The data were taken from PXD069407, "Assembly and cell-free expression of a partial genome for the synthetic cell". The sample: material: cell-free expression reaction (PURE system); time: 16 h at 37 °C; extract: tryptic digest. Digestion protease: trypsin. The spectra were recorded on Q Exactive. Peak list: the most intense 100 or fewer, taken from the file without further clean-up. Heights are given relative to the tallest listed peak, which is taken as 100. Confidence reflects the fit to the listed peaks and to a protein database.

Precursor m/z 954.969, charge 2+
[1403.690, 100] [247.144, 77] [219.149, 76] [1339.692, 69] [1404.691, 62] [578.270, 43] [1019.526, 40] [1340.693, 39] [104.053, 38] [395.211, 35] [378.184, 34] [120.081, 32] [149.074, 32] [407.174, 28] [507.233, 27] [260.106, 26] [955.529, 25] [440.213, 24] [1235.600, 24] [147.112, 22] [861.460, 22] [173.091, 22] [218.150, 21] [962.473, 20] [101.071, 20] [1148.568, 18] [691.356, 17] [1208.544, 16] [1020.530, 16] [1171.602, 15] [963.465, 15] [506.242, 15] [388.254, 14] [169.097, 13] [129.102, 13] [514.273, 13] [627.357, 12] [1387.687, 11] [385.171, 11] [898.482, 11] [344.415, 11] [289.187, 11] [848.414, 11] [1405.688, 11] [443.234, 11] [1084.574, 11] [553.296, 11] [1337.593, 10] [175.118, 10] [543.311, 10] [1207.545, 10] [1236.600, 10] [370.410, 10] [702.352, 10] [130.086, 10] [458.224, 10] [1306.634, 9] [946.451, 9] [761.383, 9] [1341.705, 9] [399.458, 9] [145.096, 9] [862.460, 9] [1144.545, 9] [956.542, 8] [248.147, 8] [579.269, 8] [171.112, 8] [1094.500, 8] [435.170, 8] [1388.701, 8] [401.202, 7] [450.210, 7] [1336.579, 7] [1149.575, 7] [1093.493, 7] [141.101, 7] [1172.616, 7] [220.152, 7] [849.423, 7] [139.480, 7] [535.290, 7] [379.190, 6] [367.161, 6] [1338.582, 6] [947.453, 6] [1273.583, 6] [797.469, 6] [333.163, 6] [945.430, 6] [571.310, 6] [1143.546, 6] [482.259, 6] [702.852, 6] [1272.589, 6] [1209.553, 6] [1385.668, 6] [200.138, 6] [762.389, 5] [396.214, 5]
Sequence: VFMQPASEGTGIIAGGAM[+15.9949]R (confident, 99%)
Theoretical neutral mass: 1907.9234 Da; Explained intensity: 66%; Bonds covered: 13 of 18; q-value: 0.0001; Protein match: Small ribosomal subunit protein uS5 (rpsE, P0A7W3); Protein positions: 94-112; Neutral mass: 1907.923 Da
Explained peaks:
101.071 → Imm-Q
104.053 → Imm-M
120.081 → Imm-F
141.101 → internal-PA-CO
169.097 → internal-PA
171.112 → internal-GI
175.118 → y1
219.149 → a2
220.152 → a2 M+1
247.144 → b2
248.147 → b2 M+1
260.106 → internal-MQ
378.184 → b3
379.190 → b3 M+1
385.171 → internal-PASE
407.174 → internal-FMQ
443.234 → y5-CH4SO
450.210 → y4
506.242 → b4
507.233 → y5
514.273 → y6-CH4SO
578.270 → y6
579.269 → y6 M+1
627.357 → y7-CH4SO
691.356 → y7
702.352 → y15++
702.852 → y15++ M+1
861.460 → y9
862.460 → y9 M+1
946.451 → precursor-NH3++
955.529 → y11-CH4SO
1019.526 → y11
1020.530 → y11 M+1
1084.574 → y12-CH4SO
1148.568 → y12
1149.575 → y12 M+1
1171.602 → y13-CH4SO
1235.600 → y13
1236.600 → y13 M+1
1306.634 → y14
1339.692 → y15-CH4SO
1340.693 → y15-CH4SO M+1
1341.705 → y15-CH4SO M+2
1385.668 → b14-NH3
1403.690 → y15
1404.691 → y15 M+1
1405.688 → y15 M+2
Looks chimeric with: ATIDGLENMNSPEM[+15.9949]VAAK, charge 2, m/z 953.95; its peaks: y1 147.112, b2 173.091, y2 218.150, y3 289.187, y4 388.254, b4 401.202, b5 458.224, y5 535.290, b6 571.310, y7 761.383, y8 848.414, b9 945.430, y10 1093.493, y11 1207.545, y12 1336.579